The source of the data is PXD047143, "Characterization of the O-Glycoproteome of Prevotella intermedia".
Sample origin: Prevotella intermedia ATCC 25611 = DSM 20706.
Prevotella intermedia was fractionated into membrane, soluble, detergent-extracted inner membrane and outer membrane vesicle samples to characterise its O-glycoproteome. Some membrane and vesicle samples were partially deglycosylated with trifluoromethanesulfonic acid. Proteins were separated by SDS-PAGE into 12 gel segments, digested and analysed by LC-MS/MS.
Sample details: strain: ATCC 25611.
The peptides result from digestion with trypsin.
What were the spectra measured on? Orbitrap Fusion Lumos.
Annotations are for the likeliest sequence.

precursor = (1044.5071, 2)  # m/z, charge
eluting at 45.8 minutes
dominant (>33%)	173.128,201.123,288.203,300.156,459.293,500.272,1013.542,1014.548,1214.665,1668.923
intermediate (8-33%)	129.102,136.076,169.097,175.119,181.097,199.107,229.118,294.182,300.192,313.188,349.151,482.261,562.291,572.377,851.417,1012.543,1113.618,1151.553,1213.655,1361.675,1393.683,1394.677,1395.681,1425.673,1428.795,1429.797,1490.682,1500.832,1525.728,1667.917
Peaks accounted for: 459.293 [y4], 572.377 [y5 +L], 201.123 [b2 +SI], 300.192 [b3 +V], 500.272 [b5 +EA], 129.102 [y1-H2O], 1425.673 [y12-CH4SO], 482.261 [b5-H2O], 173.128 [a2], 300.156 [int. VEA], 313.188 [int. PSK]
Candidates, best first:
  SIVEAVM[Oxidation]M[Oxidation]DTMFELPSKK [45%]
  SIVEAVMM[Oxidation]DTM[Oxidation]FELPSKK [25%]
  SIVEAVM[Oxidation]MDTM[Oxidation]FELPSKK [20%]
The peaks do not settle the modification site.
Protein match: ATP-dependent Clp protease ATP-binding subunit ClpX (clpX, A0A0H5B2X5) | Position in protein: 367-384